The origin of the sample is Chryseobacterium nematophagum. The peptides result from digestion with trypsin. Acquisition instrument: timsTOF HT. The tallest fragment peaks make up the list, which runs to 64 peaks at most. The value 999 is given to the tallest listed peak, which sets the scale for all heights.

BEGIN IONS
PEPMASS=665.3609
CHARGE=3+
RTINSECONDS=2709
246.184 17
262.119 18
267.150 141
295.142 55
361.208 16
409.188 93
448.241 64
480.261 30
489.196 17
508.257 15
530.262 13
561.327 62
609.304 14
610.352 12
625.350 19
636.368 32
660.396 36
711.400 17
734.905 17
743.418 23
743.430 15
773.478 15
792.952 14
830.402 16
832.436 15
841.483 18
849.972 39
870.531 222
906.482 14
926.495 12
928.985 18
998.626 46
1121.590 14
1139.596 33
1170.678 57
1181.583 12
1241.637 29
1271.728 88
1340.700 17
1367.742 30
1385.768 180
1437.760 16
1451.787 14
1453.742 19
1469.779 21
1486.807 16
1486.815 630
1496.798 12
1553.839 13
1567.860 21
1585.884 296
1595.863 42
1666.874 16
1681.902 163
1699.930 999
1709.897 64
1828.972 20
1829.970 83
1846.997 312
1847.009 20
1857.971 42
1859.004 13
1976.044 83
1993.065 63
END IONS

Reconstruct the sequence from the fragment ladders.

Precursor at m/z 665.3609 and 3+, hence neutral mass 1993.061 Da.

y ions read from the C-terminal end; the starting point is water plus a proton (19.018):
y2 246.184: +227.166 = a gap (could be K + V, in either order)
y3 361.208: +115.024 = a gap consistent with D
y4 448.241: +87.033 = S
y5 561.327: +113.086 = L/I
y6 660.396: +99.069 = V
y7 773.478: +113.082 = L/I
y8 870.531: +97.053 = P
y9 998.626: +128.095 = K
y11 1170.678: +172.052 = a gap (could be D + G, in either order)
y12 1271.728: +101.050 = T
y13 1385.768: +114.040 = N
y14 1486.815: +101.047 = T
y15 1585.884: +99.069 = V
y16 1699.930: +114.046 = N
y17 1846.997: +147.067 = F
Final y -> MH+: 147.07 = F

Take a proton (1.007) as the start and read the b series from the N-terminus:
b2 295.142: +294.135 = a gap consistent with F + F
b3 409.188: +114.046 = N
b4 508.257: +99.069 = V
b5 609.304: +101.047 = T

These singly charged ions give only part of the sequence: FFNVTNT<gap 172.052>KPLVLS<gap 115.024><gap 227.166>. Read L as L or I.

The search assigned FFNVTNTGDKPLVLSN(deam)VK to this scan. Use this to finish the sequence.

172.052 Da is GD, whose residues add up to 172.048.
115.024 Da is N(deam), whose residues add up to 115.027.
227.166 Da is VK, whose residues add up to 227.163.
Whole peptide: calculated 1993.052 Da, measured 1993.061.

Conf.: 98%
Interpreted peaks: 246.184 [y2+] | 262.119 [int. FN] | 267.150 [a2+] | 295.142 [b2+] | 361.208 [y3+] | 409.188 [b3+] | 448.241 [y4+] | 480.261 [a4+] | 508.257 [b4+] | 561.327 [y5+] | 609.304 [b5+] | 636.368 [y12++] | 660.396 [y6+] | 734.905 [y14-H2O++] | 773.478 [y7+] | 870.531 [y8+] | 998.626 [y9+] | 1170.678 [y11+] | 1271.728 [y12+] | 1385.768 [y13+] | 1469.779 [y14-NH3+] | 1486.815 [y14+] | 1585.884 [y15+] | 1699.930 [y16+] | 1828.972 [y17-H2O+] | 1846.997 [y17+]